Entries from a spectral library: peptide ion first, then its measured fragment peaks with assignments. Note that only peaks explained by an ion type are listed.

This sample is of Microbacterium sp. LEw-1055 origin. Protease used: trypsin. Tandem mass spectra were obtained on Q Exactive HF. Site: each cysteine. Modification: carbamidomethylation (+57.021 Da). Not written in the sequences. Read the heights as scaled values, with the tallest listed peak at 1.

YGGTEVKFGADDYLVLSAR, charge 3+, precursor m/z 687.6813
158.092 / 0.203 (y1-NH3)
175.120 / 0.345 (y1)
193.098 / 0.105 (a2)
221.093 / 0.409 (b2)
278.113 / 0.157 (b3)
316.165 / 0.104 (y3-NH3)
333.188 / 0.440 (y3)
446.272 / 0.832 (y4)
545.338 / 1.000 (y5)
658.425 / 0.487 (y6)
821.490 / 0.119 (y7)
1179.593 / 0.139 (y11)
1326.664 / 0.356 (y12)
Reliability: 99%